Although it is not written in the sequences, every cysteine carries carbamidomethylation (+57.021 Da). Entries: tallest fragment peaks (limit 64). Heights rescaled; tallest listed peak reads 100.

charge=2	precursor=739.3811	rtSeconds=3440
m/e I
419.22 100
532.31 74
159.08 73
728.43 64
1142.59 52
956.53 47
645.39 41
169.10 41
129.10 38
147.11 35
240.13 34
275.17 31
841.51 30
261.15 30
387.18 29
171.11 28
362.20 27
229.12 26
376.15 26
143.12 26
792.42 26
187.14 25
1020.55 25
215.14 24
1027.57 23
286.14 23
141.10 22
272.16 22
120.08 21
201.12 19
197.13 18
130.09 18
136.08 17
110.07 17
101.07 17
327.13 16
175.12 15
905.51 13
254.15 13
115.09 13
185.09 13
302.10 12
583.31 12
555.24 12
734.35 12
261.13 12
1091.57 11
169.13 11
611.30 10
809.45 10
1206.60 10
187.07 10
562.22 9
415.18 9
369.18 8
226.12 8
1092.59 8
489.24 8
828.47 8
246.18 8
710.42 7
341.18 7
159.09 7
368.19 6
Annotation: 147.11 -> y1; 275.17 -> y3; 362.20 -> y4; 419.22 -> y5; 532.31 -> y6; 645.39 -> y7; 792.42 -> y8; 905.51 -> y9; 1020.55 -> y10; 1091.57 -> y11; 1206.60 -> y12; 159.08 -> b2; 272.16 -> b3; 387.18 -> b4; 129.10 -> y1-H2O; 130.09 -> y1-NH3; 201.12 -> y2-NH3; 728.43 -> y8-CH4SO; 841.51 -> y9-CH4SO; 1027.57 -> y11-CH4SO; 254.15 -> b3-H2O; 369.18 -> b4-H2O; 555.24 -> b6-H2O; 143.12 -> internal GL-CO; 171.11 -> internal GL; 187.07 -> internal DA; 229.12 -> internal LD; 261.13 -> internal IM(ox); 286.14 -> internal GLD; 302.10 -> internal DAD; 376.15 -> internal DIM(ox); 415.18 -> internal LDAD; 489.24 -> internal DIM(ox)I
Best match: TGLDADIM(ox)IIGSGAK
Confidence: high
Theoretical neutral mass: 1476.7494 Da; Intensity explained: 63%; Cleavages seen: 12 of 14; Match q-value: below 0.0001; Precursor neutral mass: 1476.748 Da; Residues whose order the peaks leave open: T1-G2, G13-A14

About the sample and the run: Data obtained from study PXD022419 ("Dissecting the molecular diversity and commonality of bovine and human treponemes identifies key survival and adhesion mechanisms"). Sample conditions: material: cell pellet. Proteins were subjected to digestion with trypsin. Source instrument: Q Exactive.